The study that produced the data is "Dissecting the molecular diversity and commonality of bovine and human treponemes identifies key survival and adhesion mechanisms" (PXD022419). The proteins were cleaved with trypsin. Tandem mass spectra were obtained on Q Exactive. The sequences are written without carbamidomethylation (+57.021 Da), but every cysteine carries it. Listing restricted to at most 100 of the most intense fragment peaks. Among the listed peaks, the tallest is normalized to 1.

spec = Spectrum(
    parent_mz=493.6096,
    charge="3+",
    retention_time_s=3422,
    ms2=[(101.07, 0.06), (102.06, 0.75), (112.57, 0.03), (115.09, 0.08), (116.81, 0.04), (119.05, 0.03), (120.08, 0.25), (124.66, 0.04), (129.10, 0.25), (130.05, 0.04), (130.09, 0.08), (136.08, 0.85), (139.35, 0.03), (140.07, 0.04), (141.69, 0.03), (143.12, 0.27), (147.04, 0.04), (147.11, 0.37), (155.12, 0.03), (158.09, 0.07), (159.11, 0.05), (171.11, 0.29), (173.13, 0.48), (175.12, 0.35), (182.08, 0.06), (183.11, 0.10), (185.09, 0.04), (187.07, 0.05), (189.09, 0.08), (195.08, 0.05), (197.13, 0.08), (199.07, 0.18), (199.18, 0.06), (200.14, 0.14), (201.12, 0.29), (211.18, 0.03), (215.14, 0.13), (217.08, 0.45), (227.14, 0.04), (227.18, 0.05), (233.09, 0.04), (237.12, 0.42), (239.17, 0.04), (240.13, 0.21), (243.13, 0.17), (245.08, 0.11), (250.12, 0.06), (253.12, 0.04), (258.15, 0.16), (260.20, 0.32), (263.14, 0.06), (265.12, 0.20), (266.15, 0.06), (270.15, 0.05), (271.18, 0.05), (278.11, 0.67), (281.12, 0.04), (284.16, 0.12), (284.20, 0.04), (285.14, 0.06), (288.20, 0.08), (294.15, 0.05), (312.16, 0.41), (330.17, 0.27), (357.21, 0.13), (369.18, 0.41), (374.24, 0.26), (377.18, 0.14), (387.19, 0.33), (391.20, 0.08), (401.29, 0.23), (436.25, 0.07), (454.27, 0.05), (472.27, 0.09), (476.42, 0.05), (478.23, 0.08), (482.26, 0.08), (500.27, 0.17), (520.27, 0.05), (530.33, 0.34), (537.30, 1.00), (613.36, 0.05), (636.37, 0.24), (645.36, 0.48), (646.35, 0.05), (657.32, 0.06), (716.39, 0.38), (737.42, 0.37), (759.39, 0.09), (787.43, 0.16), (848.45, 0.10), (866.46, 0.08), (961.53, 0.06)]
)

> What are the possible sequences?
IGLSEIETVYNIK (0.99)

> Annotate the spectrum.
| m/z | ion |
|---|---|
| 147.11 | y1 |
| 260.20 | y2 |
| 374.24 | y3 |
| 537.30 | y4 |
| 636.37 | y5 |
| 737.42 | y6 |
| 866.46 | y7 |
| 171.11 | b2 |
| 284.20 | b3 |
| 500.27 | b5 |
| 613.36 | b6 |
| 129.10 | y1-H2O |
| 130.09 | y1-NH3 |
| 357.21 | y3-NH3 |
| 520.27 | y4-NH3 |
| 848.45 | y7-H2O |
| 961.53 | y8-H2O |
| 646.35 | y11-NH3++ |
| 482.26 | b5-H2O |
| 143.12 | a2 |
| 472.27 | a5 |
| 240.13 | internal GLS-H2O |
| 258.15 | internal GLS |
| 312.16 | internal LSE-H2O |
| 330.17 | internal LSE |
| 377.18 | internal VYN |
| 387.19 | internal GLSE |
| 391.20 | internal YNI |
| 478.23 | internal TVYN |
| 102.06 | E immonium |
| 136.08 | Y immonium |
Probable second peptide in the scan: TYLESVAADELLR, charge 3, m/z 493.93; its peaks: y1 175.12, b2 265.12, y2 288.20, y3 401.29, y4 530.33, y5 645.36, y6 716.39, y7 787.43